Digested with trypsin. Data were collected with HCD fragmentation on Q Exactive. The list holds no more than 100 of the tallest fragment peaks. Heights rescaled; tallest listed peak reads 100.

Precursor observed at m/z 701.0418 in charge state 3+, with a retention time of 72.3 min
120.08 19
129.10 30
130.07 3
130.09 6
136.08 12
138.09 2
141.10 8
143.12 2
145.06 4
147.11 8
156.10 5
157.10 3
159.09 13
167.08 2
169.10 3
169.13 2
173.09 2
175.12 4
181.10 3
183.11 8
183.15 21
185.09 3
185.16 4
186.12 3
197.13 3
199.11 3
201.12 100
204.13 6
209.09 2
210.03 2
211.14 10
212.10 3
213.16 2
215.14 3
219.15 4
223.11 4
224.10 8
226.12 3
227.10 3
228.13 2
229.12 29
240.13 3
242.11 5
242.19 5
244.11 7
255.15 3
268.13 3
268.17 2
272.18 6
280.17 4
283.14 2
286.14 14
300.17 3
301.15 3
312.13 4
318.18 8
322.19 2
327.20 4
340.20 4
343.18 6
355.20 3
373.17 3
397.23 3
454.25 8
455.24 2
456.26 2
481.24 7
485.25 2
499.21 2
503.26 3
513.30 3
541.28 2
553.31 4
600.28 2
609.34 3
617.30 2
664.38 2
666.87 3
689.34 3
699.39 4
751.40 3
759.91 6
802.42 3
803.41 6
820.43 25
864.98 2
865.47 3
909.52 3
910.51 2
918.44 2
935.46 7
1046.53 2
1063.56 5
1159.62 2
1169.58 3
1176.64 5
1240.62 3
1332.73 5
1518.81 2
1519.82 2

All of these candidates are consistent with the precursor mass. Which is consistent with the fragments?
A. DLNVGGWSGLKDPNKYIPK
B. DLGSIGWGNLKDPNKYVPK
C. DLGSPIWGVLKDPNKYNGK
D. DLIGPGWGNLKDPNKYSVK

Choose C, DLGSPIWGVLKDPNKYNGK. b and y ions matched to peaks: 2 for A, 5 for B, 17 for C and 3 for D.

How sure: 0.99
Ions assigned: 147.11 (y(1)+); 204.13 (y(2)+); 318.18 (y(3)+); 481.24 (y(4)+); 609.34 (y(5)+); 820.43 (y(7)+); 935.46 (y(8)+); 1063.56 (y(9)+); 1176.64 (y(10)+); 1332.73 (y(12)+); 666.87 (y(12)++); 1518.81 (y(13)+); 759.91 (y(13)++); 864.98 (y(15)++); 229.12 (b(2)+); 286.14 (b(3)+); 373.17 (b(4)+); 129.10 (y(1)-H2O+); 130.09 (y(1)-NH3+); 186.12 (y(2)-H2O+); 301.15 (y(3)-NH3+); 803.41 (y(7)-NH3+); 918.44 (y(8)-NH3+); 1046.53 (y(9)-NH3+); 1159.62 (y(10)-NH3+); 751.40 (y(13)-NH3++); 268.13 (b(3)-H2O+); 802.42 (b(15)-NH3++); 201.12 (a(2)+); 145.06 (GS internal); 157.10 (GV internal); 167.08 (SP-H2O internal); 183.15 (PI-CO internal); 185.09 (SP internal); 185.16 (VL-CO internal); 211.14 (PI internal); 212.10 (PN internal); 213.16 (VL internal); 224.10 (GSP-H2O internal); 242.11 (GSP internal); 242.19 (LK internal); 244.11 (WG internal); 272.18 (IW-CO internal); 300.17 (IW internal); 340.20 (PNK internal); 343.18 (WGV internal); 355.20 (LGSP internal); 397.23 (PIW internal); 454.25 (PIWG internal); 456.26 (IWGV internal); 503.26 (PNKY internal); 553.31 (PIWGV internal); 617.30 (PNKYN internal); 136.08 (immonium Y); 159.09 (immonium W); 865.47 (y(15)++ isotope); 1519.82 (y(13)+ isotope)